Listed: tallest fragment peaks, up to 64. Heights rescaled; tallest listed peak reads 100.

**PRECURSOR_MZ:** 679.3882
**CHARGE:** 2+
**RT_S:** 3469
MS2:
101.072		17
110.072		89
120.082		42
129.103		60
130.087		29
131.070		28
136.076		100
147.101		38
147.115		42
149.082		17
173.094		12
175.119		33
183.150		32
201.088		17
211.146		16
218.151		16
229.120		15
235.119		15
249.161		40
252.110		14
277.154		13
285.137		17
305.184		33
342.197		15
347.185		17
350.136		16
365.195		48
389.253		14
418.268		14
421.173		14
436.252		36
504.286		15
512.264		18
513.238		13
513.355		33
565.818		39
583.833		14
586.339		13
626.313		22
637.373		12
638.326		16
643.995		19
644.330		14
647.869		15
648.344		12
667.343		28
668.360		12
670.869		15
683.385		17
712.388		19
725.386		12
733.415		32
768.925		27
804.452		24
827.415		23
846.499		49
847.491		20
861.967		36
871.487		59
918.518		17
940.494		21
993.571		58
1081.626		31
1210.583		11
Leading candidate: LNHFISDILSAK
Confidence in the match: very likely, 90%
Not ruled out: -
PTMs: none
Bonds covered: 10 of 11
Source protein: Mitochondrial distribution and morphology protein 32 (MDM32, Q12171)
Location: 323-334
Measured neutral mass: 1356.762 Da
Order taken from the database: L1-N2
Ions assigned: {"147.115": "y1", "218.151": "y2", "305.184": "y3", "418.268": "y4", "733.415": "y7", "846.499": "y8", "993.571": "y9", "565.818": "y10++", "365.195": "b3", "512.264": "b4", "712.388": "b6", "827.415": "b7", "940.494": "b8", "129.103": "y1-H2O", "130.087": "y1-NH3", "347.185": "b3-H2O", "670.869": "precursor-NH3++", "110.072": "immonium H", "120.082": "immonium F"}

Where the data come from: Sampled organism(s): Saccharomyces cerevisiae. Percoll-gradient purified mitochondria from YPGlyA-grown cells, guanidine lysis, acetone precipitation, tryptic digestion; Evosep One with Orbitrap Exploris 480, DDA positive mode; searches include phosphoadenosine (HKSTY) and phosphorylation variable modifications. Recorded for this sample: material: mitochondria; genotype: fmp40 deletion; method: Orbitrap Exploris 480, DDA positive mode. Protein cleavage by trypsin. Ions fragmented via HCD.